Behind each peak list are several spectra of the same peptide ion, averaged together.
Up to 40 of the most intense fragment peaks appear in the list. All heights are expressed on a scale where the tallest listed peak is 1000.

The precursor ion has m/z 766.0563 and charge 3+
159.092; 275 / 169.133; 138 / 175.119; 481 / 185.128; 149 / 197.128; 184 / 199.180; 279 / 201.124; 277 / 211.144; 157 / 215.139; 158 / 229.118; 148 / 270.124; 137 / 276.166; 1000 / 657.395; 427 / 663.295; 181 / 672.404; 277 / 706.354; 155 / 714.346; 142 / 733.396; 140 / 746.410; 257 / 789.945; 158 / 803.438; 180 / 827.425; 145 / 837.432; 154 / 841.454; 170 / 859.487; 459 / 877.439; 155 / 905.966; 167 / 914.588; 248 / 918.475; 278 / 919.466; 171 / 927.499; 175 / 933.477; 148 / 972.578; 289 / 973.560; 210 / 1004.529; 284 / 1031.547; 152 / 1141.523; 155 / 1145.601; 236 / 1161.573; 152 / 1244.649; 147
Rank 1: MSAPVHSSFGWHLIELLDTR - 0.90
Modifications: none
Elemental formula: C104H158N28O29S
Calculated monoisotopic mass: 2295.1470 Da
Protein: Chaperone SurA (surA, P0ABZ6)
Species: Escherichia coli
Peak identities: imm W 159.092, y1 175.119, y2 276.166, y6 746.410, y14++ 837.432, y7 859.487, y15++ 905.966, y8 972.578

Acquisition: The biological source of the sample is Escherichia coli. Fragmentation: HCD.